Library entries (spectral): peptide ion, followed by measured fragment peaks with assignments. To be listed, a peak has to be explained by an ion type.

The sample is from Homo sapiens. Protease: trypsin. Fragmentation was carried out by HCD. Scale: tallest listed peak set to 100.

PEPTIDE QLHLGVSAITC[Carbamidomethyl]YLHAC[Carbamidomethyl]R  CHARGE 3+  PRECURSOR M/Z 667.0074
1193.552(23) [y9]
1163.595(7) [b11-17]
1080.471(79) [y8]
979.429(50) [y7]
879.429(10) [y15(2+)]
819.398(38) [y6]
810.903(30) [y14(2+)]
806.452(9) [b8]
788.449(13) [b8-18]
754.362(51) [y13(2+)]
676.314(28) [y11(2+)]
661.336(65) [prec-17(3+)]
661.003(23) [prec-18(3+)]
656.328(56) [y5]
639.307(8) [y5-17]
632.798(8) [y10(2+)]
631.351(7) [b6-17]
586.624(27) [y15(3+)]
543.246(100) [y4]
540.738(12) [y8(2+)]
532.286(11) [b5-17]
492.299(7) [b4]
475.268(11) [b4-17]
407.240(8) [HLGV internal]
406.185(65) [y3]
379.208(44) [b3]
362.183(42) [b3-17]
361.199(30) [b3-18]
335.147(11) [y2]
272.126(29) [y4(2+)]
262.086(8) [TC[Carbamidomethyl] internal]
251.149(46) [LH internal]
244.129(21) [GVS internal]
224.139(12) [b2-18]
223.155(25) [LH-28 internal]
214.155(21) [a2]
175.119(29) [y1]
Probability: 99%